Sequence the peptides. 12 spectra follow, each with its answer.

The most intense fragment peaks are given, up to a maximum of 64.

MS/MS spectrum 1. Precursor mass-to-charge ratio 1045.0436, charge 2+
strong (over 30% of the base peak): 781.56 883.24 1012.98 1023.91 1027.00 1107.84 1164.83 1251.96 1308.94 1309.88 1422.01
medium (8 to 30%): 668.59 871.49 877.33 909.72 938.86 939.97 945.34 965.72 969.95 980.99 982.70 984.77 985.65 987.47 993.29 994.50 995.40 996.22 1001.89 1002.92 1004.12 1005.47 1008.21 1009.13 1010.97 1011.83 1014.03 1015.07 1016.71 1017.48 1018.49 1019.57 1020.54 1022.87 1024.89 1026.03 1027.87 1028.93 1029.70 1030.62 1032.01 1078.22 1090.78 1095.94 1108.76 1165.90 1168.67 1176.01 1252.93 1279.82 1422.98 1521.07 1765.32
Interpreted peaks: 668.59 = b6; 781.56 = b7; 883.24 = y17^2; 965.72 = b10-17; 982.70 = b10; 1010.97 = y9; 1090.78 = y10-17; 1107.84 = y10; 1108.76 = y10 M+1; 1164.83 = y11; 1165.90 = y11 M+1; 1251.96 = y12; 1252.93 = y12 M+1; 1308.94 = y13; 1309.88 = y13 M+1; 1422.01 = y14; 1422.98 = y14 M+1; 1521.07 = y15; 1765.32 = y17
Best match: LPNPFVIGSGPPGTNYTVMK
P(correct): 0.90
Alternatives: none found
Mods: none; Precursor error: +0.6 ppm; Share of listed intensity explained: 41%; Protein: dihydropyrimidine dehydrogenase (NADP(+)) (SELMODRAFT_80950, D8QYS2)

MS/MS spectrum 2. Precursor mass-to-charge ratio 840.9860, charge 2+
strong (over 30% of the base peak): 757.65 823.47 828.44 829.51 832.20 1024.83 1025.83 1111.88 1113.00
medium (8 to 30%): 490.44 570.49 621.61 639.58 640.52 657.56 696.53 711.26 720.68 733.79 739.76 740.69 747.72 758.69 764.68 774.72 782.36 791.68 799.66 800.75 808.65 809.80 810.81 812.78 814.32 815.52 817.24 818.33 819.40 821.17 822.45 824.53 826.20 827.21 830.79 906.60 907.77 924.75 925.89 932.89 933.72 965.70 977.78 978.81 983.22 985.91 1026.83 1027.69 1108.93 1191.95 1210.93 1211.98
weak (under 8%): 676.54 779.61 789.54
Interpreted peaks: 490.44 = y4; 570.49 = b5; 639.58 = b6-18; 657.56 = b6; 720.68 = y14^2; 757.65 = y7; 758.69 = y7 M+1; 832.20 = precursor-18^2; 906.60 = b9-18; 907.77 = b9-18 M+1; 924.75 = b9; 925.89 = b9 M+1; 1024.83 = y10; 1025.83 = y10 M+1; 1111.88 = y11; 1113.00 = y11 M+1; 1191.95 = b12; 1210.93 = y12; 1211.98 = y12 M+1
Best match: LQTQVSPVAPAVTTLR
P(correct): 0.90
Alternatives: none found
Mods: none; Precursor error: +0.3 ppm; Share of listed intensity explained: 47%; Protein: Flavodoxin-like domain-containing protein (SELMODRAFT_448328, D8T6I6)

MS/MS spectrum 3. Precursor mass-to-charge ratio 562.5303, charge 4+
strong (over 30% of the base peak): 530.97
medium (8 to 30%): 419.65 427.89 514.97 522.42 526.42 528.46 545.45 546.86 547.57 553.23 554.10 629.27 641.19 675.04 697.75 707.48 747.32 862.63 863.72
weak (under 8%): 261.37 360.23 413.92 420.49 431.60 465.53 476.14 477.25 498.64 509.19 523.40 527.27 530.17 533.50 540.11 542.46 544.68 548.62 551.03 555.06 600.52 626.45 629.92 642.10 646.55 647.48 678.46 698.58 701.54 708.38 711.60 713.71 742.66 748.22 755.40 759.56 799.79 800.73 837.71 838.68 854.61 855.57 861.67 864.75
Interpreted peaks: 427.89 = b9^2 or y10^3; 522.42 = y4; 523.40 = y4 M+1; 547.57 = y13^3; 629.27 = y16^3; 675.04 = y17^3; 697.75 = y11^2; 747.32 = y12^2 or y6-17; 755.40 = b8; 863.72 = b16^2 or y14^2
Best match: GAPHSASM[Oxidation]VLSDKWNKPYSR
P(correct): 0.99
Alternatives: none found
Mods: oxidation on M8; Precursor error: +0.8 ppm; Share of listed intensity explained: 18%

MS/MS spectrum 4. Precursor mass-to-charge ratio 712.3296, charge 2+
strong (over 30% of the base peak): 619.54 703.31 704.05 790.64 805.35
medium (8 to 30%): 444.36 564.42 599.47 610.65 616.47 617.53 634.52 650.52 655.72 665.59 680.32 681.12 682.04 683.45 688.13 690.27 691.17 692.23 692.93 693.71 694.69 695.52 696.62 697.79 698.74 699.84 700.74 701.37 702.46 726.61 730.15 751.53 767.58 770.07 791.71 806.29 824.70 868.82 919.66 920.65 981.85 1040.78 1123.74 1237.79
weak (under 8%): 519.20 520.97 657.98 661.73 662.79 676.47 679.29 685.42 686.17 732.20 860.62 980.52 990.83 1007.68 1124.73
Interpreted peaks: 564.42 = y4; 616.47 = b6-18; 619.54 = y10^2; 634.52 = b6; 676.47 = y5-17; 693.71 = y5; 703.31 = precursor-18^2; 790.64 = y6; 791.71 = y6 M+1; 860.62 = b8; 919.66 = y7; 920.65 = y7 M+1; 1007.68 = b9; 1123.74 = y9; 1124.73 = y9 M+1; 1237.79 = y10
Best match: SVNGM[Oxidation]EPEFLER
P(correct): 0.99
Alternatives: none found
Mods: oxidation on M5; Precursor error: -0.2 ppm; Share of listed intensity explained: 36%; Protein: Uncharacterized protein (SELMODRAFT_143651, D8R4L6)

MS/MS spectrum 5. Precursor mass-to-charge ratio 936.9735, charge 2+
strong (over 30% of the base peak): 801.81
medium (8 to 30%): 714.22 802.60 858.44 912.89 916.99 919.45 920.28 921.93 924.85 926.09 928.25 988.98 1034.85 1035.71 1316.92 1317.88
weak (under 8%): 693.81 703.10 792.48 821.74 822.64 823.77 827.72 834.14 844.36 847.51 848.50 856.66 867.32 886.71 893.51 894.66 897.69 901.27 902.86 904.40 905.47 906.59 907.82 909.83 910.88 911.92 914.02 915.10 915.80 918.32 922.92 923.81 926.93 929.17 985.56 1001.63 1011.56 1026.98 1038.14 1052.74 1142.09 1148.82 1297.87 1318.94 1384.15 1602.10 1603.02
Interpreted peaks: 801.81 = y16^2; 821.74 = b9-18; 928.25 = precursor-18^2; 1034.85 = y10; 1035.71 = y10 M+1; 1148.82 = y11; 1297.87 = b13; 1316.92 = y13; 1317.88 = y13 M+1; 1602.10 = y16; 1603.02 = y16 M+1
Best match: GTIPTSPANPDFVDGVASK
P(correct): 0.90
Alternatives: none found
Mods: none; Precursor error: +3.2 ppm; Share of listed intensity explained: 37%

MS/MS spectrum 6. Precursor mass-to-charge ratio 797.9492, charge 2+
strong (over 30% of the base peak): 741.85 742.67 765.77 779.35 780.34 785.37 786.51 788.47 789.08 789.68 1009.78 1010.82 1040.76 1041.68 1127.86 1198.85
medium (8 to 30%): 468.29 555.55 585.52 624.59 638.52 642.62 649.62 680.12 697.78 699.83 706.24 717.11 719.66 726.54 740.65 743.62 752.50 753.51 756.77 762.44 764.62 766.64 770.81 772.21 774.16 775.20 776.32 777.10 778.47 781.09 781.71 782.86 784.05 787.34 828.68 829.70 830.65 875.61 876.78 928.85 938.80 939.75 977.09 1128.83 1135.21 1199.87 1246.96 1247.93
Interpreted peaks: 555.55 = b6; 624.59 = a7; 649.62 = y13^2; 706.24 = y14^2; 789.08 = precursor-18^2; 1040.76 = y10; 1041.68 = y10 M+1; 1127.86 = y11; 1128.83 = y11 M+1; 1198.85 = y12; 1199.87 = y12 M+1
Best match: ALLVASPSNPVGNSLR
P(correct): 0.90
Alternatives: none found
Mods: none; Precursor error: -0.0 ppm; Share of listed intensity explained: 26%; Protein: 1-aminocyclopropane-1-carboxylate synthase (SELMODRAFT_450990, D8R782)

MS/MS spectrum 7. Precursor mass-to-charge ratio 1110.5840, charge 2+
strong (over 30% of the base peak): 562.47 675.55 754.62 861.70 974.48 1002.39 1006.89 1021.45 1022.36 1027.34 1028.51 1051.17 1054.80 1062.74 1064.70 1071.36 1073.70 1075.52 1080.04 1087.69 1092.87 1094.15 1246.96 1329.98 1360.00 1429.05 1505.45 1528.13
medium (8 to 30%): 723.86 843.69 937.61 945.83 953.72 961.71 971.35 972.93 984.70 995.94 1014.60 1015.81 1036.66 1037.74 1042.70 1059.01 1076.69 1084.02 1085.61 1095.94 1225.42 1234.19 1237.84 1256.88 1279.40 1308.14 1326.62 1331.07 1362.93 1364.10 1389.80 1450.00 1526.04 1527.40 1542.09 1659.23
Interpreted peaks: 562.47 = y5; 675.55 = y6; 843.69 = y8-18; 861.70 = y8; 974.48 = y17^2 or y9; 1087.69 = y10; 1246.96 = b11; 1329.98 = y12; 1331.07 = y12 M+1; 1360.00 = b12; 1429.05 = y13; 1542.09 = y14; 1659.23 = b15
Best match: DTGLEYLVNQLISVITNDGR
P(correct): 0.90
Alternatives: none found
Mods: none; Precursor error: +4.5 ppm; Share of listed intensity explained: 26%; Protein: U6 snRNA-associated Sm-like protein LSm8 (LSM8, D8S1I1)

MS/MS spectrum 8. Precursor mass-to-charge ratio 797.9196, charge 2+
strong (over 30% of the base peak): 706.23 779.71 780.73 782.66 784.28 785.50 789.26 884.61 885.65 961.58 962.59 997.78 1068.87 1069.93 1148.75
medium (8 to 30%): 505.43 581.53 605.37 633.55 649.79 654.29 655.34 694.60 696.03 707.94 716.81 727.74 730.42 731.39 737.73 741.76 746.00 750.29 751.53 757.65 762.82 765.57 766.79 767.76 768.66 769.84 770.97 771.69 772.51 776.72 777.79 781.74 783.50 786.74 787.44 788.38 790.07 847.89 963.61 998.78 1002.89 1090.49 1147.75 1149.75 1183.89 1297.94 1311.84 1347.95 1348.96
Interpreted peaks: 505.43 = y4; 581.53 = b6-17; 649.79 = y11^2; 694.60 = b7-17; 706.23 = y12^2; 741.76 = y13^2; 765.57 = y6-18; 789.26 = precursor-18^2; 884.61 = y7; 997.78 = y8; 998.78 = y8 M+1; 1068.87 = y9; 1069.93 = y9 M+1; 1183.89 = y10; 1297.94 = y11; 1347.95 = b12; 1348.96 = b12 M+1
Best match: LALNDAITYDKETK
P(correct): 0.99
Alternatives: none found
Mods: none; Precursor error: -0.2 ppm; Share of listed intensity explained: 32%

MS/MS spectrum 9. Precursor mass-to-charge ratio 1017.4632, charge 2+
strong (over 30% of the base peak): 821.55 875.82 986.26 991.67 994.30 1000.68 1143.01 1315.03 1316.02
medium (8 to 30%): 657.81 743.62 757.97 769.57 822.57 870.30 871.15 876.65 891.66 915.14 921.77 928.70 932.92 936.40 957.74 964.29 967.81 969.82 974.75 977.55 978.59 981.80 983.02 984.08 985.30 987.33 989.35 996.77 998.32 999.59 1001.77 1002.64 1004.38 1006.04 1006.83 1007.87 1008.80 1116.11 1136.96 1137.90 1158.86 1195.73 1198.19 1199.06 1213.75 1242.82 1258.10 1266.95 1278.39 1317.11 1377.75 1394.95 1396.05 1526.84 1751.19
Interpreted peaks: 769.57 = b7; 821.55 = y8; 822.57 = y8 M+1; 875.82 = y16^2; 989.35 = y18^2; 1007.87 = y10; 1136.96 = y11; 1195.73 = b11-18; 1213.75 = b11; 1394.95 = y13; 1396.05 = y13 M+1
Best match: GLNPEEEEESVENGSSLSK
P(correct): 0.90
Alternatives: none found
Mods: none; Precursor error: +2.2 ppm; Share of listed intensity explained: 21%; Protein: Zeta-carotene desaturase (SELMODRAFT_146971, D8RHP5)

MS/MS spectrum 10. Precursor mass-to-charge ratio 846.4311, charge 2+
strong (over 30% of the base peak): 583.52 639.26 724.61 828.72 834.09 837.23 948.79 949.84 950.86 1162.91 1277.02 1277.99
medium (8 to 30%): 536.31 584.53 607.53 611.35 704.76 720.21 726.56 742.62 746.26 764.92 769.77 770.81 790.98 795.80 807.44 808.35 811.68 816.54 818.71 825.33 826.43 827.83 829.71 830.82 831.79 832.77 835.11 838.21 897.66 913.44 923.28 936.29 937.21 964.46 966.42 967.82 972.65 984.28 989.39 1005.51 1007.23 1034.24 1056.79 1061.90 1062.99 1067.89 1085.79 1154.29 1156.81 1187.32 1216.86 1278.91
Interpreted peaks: 536.31 = y4; 607.53 = y5; 726.56 = b7-18; 837.23 = precursor-18^2; 948.79 = y8; 972.65 = b9; 1061.90 = y9; 1062.99 = y9 M+1; 1085.79 = b10; 1156.81 = b11; 1162.91 = y10
Best match: DGDEITIVELADFVR
P(correct): 0.90
Alternatives: none found
Mods: none; Precursor error: +3.7 ppm; Share of listed intensity explained: 17%

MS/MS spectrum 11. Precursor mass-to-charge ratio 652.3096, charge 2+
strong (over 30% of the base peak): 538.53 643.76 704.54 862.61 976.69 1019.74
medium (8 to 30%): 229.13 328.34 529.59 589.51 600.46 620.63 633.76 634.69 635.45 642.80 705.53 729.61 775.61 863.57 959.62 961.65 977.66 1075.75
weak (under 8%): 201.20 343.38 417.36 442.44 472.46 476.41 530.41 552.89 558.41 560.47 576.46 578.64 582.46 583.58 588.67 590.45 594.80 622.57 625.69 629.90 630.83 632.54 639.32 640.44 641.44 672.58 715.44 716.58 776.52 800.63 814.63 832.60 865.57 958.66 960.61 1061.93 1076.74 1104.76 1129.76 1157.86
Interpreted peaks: 201.20 = a2; 229.13 = b2; 328.34 = b3; 417.36 = y3; 442.44 = b4; 529.59 = b5; 530.41 = b5 M+1; 538.53 = y10^2; 582.46 = b6-18; 589.51 = y5; 590.45 = y5 M+1; 600.46 = b6; 643.76 = precursor-18^2; 704.54 = y6; 705.53 = y6 M+1; 715.44 = b7; 775.61 = y7; 776.52 = y7 M+1; 862.61 = y8; 863.57 = y8 M+1; 958.66 = y9-18; 959.62 = y9-17; 960.61 = y9-17 M+1; 976.69 = y9; 977.66 = y9 M+1; 1075.75 = y10; 1076.74 = y10 M+1; 1129.76 = b11
Best match: DLVNSADGDLER
P(correct): 0.99
Alternatives: none found
Mods: none; Precursor error: -0.4 ppm; Share of listed intensity explained: 64%

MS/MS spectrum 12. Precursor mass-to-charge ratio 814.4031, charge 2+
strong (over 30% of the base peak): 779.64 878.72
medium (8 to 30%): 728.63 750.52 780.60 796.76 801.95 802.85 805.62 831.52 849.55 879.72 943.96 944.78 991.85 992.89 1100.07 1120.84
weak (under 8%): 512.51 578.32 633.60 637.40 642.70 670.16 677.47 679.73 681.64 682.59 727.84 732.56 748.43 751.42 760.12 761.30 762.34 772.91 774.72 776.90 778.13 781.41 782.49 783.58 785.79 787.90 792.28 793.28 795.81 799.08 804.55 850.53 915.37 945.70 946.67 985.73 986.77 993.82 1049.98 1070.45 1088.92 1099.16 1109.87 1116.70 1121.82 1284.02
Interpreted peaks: 512.51 = y4; 637.40 = b6; 682.59 = y6; 728.63 = y13^2; 750.52 = b7; 751.42 = b7 M+1; 779.64 = y7; 780.60 = y7 M+1; 805.62 = precursor-18^2; 831.52 = b8-18; 849.55 = b8; 850.53 = b8 M+1; 878.72 = y8; 879.72 = y8 M+1; 991.85 = y9; 992.89 = y9 M+1; 1116.70 = b11; 1120.84 = y10; 1121.82 = y10 M+1
Best match: GDGDYEIVPGLHIDK
P(correct): 0.99
Alternatives: none found
Mods: none; Precursor error: +1.7 ppm; Share of listed intensity explained: 57%

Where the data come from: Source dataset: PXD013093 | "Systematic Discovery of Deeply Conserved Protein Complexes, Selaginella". Sample origin: Selaginella moellendorffii. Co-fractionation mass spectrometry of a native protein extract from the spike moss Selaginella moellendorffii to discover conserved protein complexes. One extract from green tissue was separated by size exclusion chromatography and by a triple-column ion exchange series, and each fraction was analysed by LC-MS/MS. The proteins had been digested by trypsin. Instrument = Orbitrap Fusion Lumos. Fragment tolerance: 0.5 m/z.